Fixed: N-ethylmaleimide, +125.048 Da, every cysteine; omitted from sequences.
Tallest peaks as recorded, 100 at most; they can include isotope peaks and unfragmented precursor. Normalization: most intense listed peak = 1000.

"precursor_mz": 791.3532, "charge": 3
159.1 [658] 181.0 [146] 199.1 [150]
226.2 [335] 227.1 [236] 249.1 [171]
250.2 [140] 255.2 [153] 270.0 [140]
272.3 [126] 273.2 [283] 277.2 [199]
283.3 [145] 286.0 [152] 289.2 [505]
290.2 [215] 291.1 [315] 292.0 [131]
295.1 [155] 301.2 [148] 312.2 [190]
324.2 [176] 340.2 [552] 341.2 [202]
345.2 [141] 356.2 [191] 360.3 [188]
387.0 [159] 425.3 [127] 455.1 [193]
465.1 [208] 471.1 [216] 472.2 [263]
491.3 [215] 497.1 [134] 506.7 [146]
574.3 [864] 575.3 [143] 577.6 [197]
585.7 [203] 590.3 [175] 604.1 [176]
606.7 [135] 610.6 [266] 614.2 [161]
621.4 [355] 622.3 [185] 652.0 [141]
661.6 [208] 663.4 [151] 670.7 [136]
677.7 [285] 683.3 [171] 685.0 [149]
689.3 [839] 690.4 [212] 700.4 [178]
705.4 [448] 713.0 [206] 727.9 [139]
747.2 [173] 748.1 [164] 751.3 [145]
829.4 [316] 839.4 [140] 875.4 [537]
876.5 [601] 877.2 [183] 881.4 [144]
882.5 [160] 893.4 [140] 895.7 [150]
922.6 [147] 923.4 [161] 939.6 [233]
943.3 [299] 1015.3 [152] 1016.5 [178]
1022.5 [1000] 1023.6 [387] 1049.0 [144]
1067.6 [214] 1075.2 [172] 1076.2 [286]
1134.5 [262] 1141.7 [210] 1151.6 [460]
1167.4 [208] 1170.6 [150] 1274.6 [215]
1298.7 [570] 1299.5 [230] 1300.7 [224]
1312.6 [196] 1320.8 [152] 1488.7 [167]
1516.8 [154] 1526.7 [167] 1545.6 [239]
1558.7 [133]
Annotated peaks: immonium W (159.1) | y3 (289.2) | a2 (291.1) | b2-H2O (301.2) | y6^2 (345.2) | y5 (574.3) | y5 13C (575.3) | b6-H2O (683.3) | y6 (689.3) | y6 13C (690.4) | b7 (829.4) | y7 (875.4) | y8 (1022.5) | y8 13C (1023.6) | y9-NH3 (1134.5) | y9 (1151.6) | y10 (1298.7) | y10 13C (1299.5) | y12-NH3 (1526.7)
Putative peptide: (ac)-EFGIDPQNMFEFWDWVGGR
Certainty: 0.35
Also possible: none of these (0.65)
Measured neutral mass: 2371.038 Da

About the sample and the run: Species in the dataset: Homo sapiens and Mus musculus. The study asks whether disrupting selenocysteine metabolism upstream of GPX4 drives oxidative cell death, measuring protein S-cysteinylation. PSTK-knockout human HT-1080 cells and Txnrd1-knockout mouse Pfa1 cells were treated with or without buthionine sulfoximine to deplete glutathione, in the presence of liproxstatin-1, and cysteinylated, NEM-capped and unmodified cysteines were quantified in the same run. Conditions of this sample: extract: in-gel tryptic digest. The protease used was trypsin. Measured on Orbitrap Fusion Lumos (HCD). Expect fragment mass errors of up to 0.5 m/z.